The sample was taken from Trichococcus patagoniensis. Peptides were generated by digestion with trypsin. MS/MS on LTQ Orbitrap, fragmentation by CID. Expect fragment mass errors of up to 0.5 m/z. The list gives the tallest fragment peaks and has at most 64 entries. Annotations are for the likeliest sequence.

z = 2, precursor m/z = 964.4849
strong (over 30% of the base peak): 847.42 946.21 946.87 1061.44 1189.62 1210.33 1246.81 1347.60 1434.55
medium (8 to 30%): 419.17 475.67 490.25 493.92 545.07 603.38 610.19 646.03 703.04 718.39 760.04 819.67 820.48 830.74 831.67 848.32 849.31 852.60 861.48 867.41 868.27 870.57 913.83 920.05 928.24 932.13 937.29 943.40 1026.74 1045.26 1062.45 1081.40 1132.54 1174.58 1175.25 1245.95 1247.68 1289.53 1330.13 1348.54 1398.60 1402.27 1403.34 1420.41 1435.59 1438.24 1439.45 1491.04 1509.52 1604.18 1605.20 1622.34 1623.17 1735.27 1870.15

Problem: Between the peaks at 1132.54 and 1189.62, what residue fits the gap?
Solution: The residue matching the gap of 57.08 is glycine (G), residue mass 57.02.

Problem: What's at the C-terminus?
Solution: Arginine, i.e. R.

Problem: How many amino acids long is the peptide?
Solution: The peptide is 19 residues long.

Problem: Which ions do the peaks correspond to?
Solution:
419.17  y_3
490.25  y_4
603.38  y_5
718.39  y_6
847.42  y_7
1061.44  y_9
1132.54  y_10
1189.62  y_11
1246.81  y_12
1347.60  y_13
1434.55  y_14
870.57  y_17(2+)
913.83  y_18(2+)
493.92  b_5
867.41  b_10
1081.40  b_12
1210.33  b_13
1509.52  b_16
943.40  y_8-NH3
849.31  b_10-H2O
848.32  y_7 M+1
1062.45  y_9 M+1
1247.68  y_12 M+1
1348.54  y_13 M+1
1435.59  y_14 M+1

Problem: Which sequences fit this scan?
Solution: TSTGFSTGGATLEDIALMR
How sure: 99%

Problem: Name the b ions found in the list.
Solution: b5, b10, b12, b13 and b16.

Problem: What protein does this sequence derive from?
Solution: Deoxyribose-phosphate aldolase (deoC, A0A2T5IKD9), residues 155 to 173.